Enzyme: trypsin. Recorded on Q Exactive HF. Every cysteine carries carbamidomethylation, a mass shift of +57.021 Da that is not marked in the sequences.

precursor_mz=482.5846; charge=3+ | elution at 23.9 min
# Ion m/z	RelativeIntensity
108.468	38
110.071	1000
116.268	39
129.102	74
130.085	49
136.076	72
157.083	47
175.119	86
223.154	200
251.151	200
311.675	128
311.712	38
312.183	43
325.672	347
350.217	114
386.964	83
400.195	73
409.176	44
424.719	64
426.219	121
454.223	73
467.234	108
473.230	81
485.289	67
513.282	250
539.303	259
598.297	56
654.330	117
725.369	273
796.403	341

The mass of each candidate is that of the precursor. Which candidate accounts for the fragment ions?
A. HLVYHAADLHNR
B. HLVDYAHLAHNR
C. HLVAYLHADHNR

A, peptide HLVYHAADLHNR.

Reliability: confident
Fragment assignments:
| m/z | ion |
|---|---|
| 110.07 | immonium H |
| 136.08 | immonium Y |
| 175.12 | y1 |
| 223.15 | a2 |
| 251.15 | b2 |
| 325.67 | b5^2 |
| 350.22 | b3 |
| 400.20 | int. VYH |
| 426.22 | y3 |
| 454.22 | b8^2 |
| 467.23 | y8^2 |
| 485.29 | a4 |
| 513.28 | b4 |
| 539.30 | y4 |
| 598.30 | y10^2 |
| 654.33 | y5 |
| 725.37 | y6 |
| 796.40 | y7 |